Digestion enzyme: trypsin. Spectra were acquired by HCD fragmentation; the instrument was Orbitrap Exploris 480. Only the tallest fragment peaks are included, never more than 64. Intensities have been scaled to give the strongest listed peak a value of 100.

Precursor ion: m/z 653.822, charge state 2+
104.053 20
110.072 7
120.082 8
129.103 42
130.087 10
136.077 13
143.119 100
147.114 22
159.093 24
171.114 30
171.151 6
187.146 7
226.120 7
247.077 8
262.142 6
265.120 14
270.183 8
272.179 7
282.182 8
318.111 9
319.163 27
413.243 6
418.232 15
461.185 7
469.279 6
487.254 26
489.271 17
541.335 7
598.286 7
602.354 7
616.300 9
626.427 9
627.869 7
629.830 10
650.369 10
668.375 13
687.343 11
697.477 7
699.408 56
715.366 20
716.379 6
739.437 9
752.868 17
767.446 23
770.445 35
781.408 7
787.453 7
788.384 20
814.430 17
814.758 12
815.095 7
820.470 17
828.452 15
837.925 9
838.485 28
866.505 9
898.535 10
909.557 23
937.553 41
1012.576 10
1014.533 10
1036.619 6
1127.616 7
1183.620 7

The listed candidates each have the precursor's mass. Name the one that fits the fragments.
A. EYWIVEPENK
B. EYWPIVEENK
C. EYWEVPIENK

A

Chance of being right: 99%
Annotated peaks:
  129.103 y1-H2O
  487.254 y4
  159.093 immonium W
  147.114 y1
  715.366 y6
  828.452 y7
  265.120 a2
  136.077 immonium Y
  130.087 y1-NH3
  1014.533 y8
  616.300 y5
  598.286 y5-H2O
  461.185 b3-H2O
Further peaks fit a co-eluting peptide: GIVVREPSVVAMDMDNKAPLAVGDK/4 at m/z 653.60, with b2 171.114, y2 262.142, b3 270.183, y3 319.163, y4 418.232, y5 489.271, y6 602.354, y7 699.408, y8 770.445, b8 838.485, y9 898.535, b9 937.553, b10 1036.619, y11 1127.616